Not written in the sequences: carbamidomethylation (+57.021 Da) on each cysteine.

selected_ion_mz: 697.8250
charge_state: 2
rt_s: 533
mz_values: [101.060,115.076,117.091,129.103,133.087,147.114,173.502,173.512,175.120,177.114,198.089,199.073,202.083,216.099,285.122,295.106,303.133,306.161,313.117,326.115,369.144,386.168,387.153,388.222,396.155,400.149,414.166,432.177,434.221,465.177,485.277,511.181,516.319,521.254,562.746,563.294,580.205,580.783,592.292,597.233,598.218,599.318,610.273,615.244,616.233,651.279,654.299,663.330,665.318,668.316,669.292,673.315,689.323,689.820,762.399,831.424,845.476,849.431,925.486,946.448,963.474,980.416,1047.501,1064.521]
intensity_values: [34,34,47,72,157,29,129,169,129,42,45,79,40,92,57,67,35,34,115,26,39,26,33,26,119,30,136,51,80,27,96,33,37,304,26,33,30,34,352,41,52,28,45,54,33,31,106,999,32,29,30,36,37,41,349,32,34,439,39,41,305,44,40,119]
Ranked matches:
1. ESNTNSVAASQMR (confidence 0.99)
PTMs: none
Theoretical neutral mass: 1393.6256 Da
Explained intensity: 65%
Source protein: UTP--glucose-1-phosphate uridylyltransferase (UGP1, P32861)
Position in protein: 16-28
Organism: Saccharomyces cerevisiae
Neutral mass: 1393.635 Da
Cleavage: one end was not made by the enzyme
Order not fixed by the main ion series: E1-N3
Peaks accounted for: 175.12 -> y1, 306.16 -> y2, 434.22 -> y3, 521.25 -> y4, 592.29 -> y5, 663.33 -> y6, 762.40 -> y7, 849.43 -> y8, 963.47 -> y9, 1064.52 -> y10, 432.18 -> b4, 831.42 -> y8-H2O, 946.45 -> y9-NH3, 1047.50 -> y10-NH3, 580.78 -> y11-H2O++, 199.07 -> b2-H2O, 313.12 -> b3-H2O, 414.17 -> b4-H2O, 615.24 -> b6-H2O, 303.13 -> a3, 198.09 -> internal NT-H2O, 202.08 -> internal SN, 216.10 -> internal NT

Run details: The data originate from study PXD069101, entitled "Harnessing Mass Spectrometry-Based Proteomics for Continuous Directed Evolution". Taxon: Saccharomyces cerevisiae. The protease used was trypsin. Ion dissociation was performed by HCD.